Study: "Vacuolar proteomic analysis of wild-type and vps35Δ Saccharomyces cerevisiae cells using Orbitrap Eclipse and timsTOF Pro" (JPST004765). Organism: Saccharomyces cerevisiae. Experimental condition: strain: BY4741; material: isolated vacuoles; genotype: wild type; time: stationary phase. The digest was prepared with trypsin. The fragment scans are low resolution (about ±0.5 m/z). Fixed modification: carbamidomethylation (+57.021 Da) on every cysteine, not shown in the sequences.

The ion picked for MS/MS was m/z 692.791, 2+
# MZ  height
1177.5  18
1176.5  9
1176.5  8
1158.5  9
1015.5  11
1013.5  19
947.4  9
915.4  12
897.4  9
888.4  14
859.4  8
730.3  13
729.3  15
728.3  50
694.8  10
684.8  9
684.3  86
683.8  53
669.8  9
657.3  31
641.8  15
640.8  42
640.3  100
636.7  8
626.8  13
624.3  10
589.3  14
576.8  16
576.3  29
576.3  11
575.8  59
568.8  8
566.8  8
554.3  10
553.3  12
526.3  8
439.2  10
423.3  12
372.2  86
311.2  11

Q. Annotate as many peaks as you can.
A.
372.2: y3 +HES
657.3: y5 +WV
859.4: y7 +SD
1176.5: y10 +TES
624.3: y11(2+) +A
439.2: b4
526.3: b5 +S
728.3: b7 +SD
1013.5: b9 +WV
575.8: b10(2+) +H
1158.5: y10-H2O
640.3: b11(2+) or y5-NH3
683.8: p-H2O(2+)
729.3: b7 13C

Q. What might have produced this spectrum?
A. HATESSDWVHES 99%

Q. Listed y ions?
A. y3, y5, y7, y10 and y11.

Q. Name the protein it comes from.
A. Vacuolar basic amino acid transporter 4 (VBA4, Q04602), residues 705 to 716.

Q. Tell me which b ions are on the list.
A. b4, b5, b7, b9 and b10.

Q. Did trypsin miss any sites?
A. There are none.